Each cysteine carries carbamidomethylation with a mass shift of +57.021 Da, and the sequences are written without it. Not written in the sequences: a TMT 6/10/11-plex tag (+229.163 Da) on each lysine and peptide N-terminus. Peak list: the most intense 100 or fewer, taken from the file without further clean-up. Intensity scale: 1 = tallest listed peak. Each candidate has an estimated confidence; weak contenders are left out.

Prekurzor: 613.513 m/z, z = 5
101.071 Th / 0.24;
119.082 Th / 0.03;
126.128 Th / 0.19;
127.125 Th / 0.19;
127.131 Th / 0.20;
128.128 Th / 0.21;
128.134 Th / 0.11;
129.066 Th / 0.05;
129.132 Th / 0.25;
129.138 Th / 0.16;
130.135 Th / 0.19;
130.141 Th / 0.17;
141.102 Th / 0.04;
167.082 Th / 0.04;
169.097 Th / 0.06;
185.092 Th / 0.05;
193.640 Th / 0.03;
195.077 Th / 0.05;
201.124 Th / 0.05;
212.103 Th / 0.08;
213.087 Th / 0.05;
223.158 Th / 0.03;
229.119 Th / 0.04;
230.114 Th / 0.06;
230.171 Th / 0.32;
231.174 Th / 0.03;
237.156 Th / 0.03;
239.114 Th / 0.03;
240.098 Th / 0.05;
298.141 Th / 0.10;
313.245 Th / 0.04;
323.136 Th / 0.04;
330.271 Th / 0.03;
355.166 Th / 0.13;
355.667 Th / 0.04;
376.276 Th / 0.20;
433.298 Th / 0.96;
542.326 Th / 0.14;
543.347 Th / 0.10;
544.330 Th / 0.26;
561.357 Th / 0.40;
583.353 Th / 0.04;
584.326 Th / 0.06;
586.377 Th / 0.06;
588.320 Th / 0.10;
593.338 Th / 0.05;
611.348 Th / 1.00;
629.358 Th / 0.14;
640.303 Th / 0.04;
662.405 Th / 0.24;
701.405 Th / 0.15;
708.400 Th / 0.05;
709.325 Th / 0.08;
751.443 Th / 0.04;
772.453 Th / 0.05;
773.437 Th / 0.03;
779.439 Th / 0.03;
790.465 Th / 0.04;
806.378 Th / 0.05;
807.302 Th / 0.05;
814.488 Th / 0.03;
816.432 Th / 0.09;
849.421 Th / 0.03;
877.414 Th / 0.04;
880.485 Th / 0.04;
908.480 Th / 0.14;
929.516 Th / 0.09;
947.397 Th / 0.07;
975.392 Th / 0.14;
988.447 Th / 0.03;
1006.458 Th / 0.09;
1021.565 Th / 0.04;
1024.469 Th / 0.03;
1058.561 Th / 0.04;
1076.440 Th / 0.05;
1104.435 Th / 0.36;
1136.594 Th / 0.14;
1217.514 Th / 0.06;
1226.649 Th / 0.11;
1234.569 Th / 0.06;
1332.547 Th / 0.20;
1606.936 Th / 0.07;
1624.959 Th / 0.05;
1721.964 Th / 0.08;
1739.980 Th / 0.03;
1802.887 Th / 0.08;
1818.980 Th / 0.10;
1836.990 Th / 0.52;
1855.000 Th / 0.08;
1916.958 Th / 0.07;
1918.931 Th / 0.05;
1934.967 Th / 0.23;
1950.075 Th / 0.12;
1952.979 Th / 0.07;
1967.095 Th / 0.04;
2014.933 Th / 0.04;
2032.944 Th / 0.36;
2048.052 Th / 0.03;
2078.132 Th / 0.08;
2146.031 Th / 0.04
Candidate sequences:
* RSS(ph)S(ph)PAELDLKDDLQQTQGK [75%]
* RS(ph)SS(ph)PAELDLKDDLQQTQGK [25%]
The fragments leave the site open.
Organism: Homo sapiens
Measured neutral mass: 3062.529 Da
Fragment ions, assuming the first: 101.071 = Imm-Q | 126.128 = reporter ion | 127.125 = reporter ion | 127.131 = reporter ion | 128.128 = reporter ion | 128.134 = reporter ion | 129.132 = reporter ion | 129.138 = reporter ion | 130.135 = reporter ion | 130.141 = reporter ion | 141.102 = int. PA-CO | 169.097 = int. PA | 193.640 = b1^2 | 201.124 = int. LD-CO | 212.103 = int. QT-H2O | 229.119 = int. LD | 230.114 = int. QT | 230.171 = intact tag | 231.174 = intact tag+i | 237.156 = b2^2 | 298.141 = int. PAE | 355.166 = b4-H3PO4^2 | 355.667 = b4-H3PO4^2+i | 376.276 = y1 | 433.298 = y2 | 542.326 = b3-H3PO4 | 543.347 = y3-H2O | 544.330 = y3-NH3 | 561.357 = y3 | 586.377 = int. DLK | 588.320 = int. KDD | 640.303 = b3 | 662.405 = y4 | 701.405 = int. DLKD | 709.325 = b4-H3PO4 | 772.453 = y5-H2O | 773.437 = y5-NH3 | 790.465 = y5 | 806.378 = b5-H3PO4 | 807.302 = b4 | 877.414 = b6-H3PO4 | 947.397 = a6 | 975.392 = b6 | 1006.458 = b7-H3PO4 | 1076.440 = a7 | 1104.435 = b7 | 1217.514 = b8 | 1234.569 = b9-H3PO4 | 1332.547 = b9 | 1802.887 = b11 | 1934.967 = b13-H3PO4 | 2014.933 = b13-H2O | 2032.944 = b13 | 2048.052 = b14-H3PO4 | 2146.031 = b14

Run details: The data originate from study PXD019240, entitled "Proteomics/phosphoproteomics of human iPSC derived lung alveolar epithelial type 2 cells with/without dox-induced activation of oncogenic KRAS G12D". Sample source (organism): Homo sapiens. The peptides come from proteins digested with trypsin. Note that the instrument was Q Exactive HF-X. Fragments with a clear isotope pattern were recalculated as singly charged ions.